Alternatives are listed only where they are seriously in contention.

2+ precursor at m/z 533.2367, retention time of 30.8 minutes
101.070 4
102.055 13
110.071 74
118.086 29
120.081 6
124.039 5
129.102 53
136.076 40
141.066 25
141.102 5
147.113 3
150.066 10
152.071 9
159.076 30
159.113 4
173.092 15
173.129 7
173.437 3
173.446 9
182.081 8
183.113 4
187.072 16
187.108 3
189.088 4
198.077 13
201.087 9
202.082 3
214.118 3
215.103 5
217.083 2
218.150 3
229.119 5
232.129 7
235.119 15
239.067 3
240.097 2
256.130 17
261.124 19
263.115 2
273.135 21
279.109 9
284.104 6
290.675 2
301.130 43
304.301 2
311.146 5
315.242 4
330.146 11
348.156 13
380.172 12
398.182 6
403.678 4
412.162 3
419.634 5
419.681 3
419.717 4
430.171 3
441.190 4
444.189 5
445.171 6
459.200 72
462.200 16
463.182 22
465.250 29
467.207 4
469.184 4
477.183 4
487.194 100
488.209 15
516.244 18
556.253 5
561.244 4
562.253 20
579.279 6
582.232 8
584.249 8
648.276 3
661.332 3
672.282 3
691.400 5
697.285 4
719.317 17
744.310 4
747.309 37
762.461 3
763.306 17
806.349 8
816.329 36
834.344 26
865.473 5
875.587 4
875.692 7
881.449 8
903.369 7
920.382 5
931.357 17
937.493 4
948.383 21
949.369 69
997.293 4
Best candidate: GEYHPYSNV
Conf.: 99%
Modifications: none; Chemical formula: C48H64N12O16; Calculated mass: 1064.4563 Da; Cleavages seen: 6 of 8; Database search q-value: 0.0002; Source protein: Serine/threonine-protein kinase haspin (HASPIN, Q8TF76); Protein positions: 734-742; Species: Homo sapiens; Residues whose order the peaks leave open: G1-E2, Y3-H4
Marked peaks: 118.09 y1 +V, 232.13 y2 +N, 579.28 y5 +PYS, 187.07 b2 +GE, 487.19 b4 +YH, 584.25 b5 +P, 747.31 b6 +Y, 834.34 b7 +S, 948.38 b8 +N, 214.12 y2-H2O, 215.10 y2-NH3, 562.25 y5-NH3, 469.18 b4-H2O, 816.33 b7-H2O, 931.36 b8-NH3, 159.08 a2, 459.20 a4, 556.25 a5, 719.32 a6, 806.35 a7, 330.15 internal PYS-H2O, 348.16 internal PYS, 398.18 internal YHP, 412.16 internal EYH-H2O, 430.17 internal EYH, 462.20 internal PYSN, 561.24 internal YHPY, 102.06 imm(E), 110.07 imm(H), 136.08 imm(Y)

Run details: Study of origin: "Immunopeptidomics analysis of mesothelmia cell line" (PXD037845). Biological source: Homo sapiens. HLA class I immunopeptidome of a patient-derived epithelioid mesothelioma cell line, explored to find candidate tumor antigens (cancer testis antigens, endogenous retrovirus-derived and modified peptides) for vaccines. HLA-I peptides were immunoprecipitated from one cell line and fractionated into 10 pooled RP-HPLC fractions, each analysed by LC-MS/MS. Prep note: protease digestion skipped. These spectra were measured on Orbitrap Fusion.